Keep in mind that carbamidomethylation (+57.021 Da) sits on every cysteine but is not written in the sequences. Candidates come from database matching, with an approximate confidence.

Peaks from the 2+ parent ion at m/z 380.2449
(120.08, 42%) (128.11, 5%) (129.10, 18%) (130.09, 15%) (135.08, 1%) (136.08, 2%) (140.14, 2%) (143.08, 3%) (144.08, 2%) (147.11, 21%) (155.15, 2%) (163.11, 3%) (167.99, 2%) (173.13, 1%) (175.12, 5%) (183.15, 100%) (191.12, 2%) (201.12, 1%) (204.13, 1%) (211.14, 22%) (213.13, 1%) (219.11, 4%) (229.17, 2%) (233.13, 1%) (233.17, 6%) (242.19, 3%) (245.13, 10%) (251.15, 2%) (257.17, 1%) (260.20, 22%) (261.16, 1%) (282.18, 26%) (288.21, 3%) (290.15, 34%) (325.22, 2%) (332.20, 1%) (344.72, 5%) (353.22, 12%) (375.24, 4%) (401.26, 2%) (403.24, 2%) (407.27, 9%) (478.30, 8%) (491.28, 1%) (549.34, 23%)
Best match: [Delta:H(2)C(2)]-ALAAFLK - 0.85
PTMs: an acetaldehyde adduct on the N-terminus; Theoretical neutral mass: 758.4691 Da; Precursor mass error: +8.1 ppm; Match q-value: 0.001; From protein: Small ribosomal subunit protein eS19 (RPS19, P39019); Neutral mass: 758.475 Da
Marked peaks: 120.08 is immonium F, 129.10 is y1-H2O, 130.09 is y1-NH3, 143.08 is AA internal, 147.11 is y1, 183.15 is a2, 191.12 is AF-CO internal, 211.14 is b2, 219.11 is AF internal, 233.17 is FL-CO internal, 242.19 is y2-H2O, 260.20 is y2, 261.16 is FL internal, 282.18 is b3, 290.15 is AAF internal, 325.22 is a4, 332.20 is AFL internal, 353.22 is b4, 403.24 is LAAF internal, 407.27 is y3, 478.30 is y4, 549.34 is y5

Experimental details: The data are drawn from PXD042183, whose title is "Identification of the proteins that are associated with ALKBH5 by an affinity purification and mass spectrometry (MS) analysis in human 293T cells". Organism(s): Homo sapiens. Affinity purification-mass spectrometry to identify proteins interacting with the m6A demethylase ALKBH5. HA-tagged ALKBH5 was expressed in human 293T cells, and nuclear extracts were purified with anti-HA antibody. Sample conditions: strain: HEK293T; material: nuclear extract; genotype: overexpression of HA-tagged ALKBH5; treatment: anti-HA affinity purification (bait HA-ALKBH5); medium: DMEM with 10% fetal bovine serum; extract: anti-HA immunoprecipitate, in-gel. The digest was prepared with trypsin. Peptides were fragmented with HCD and the spectra were recorded on Q Exactive.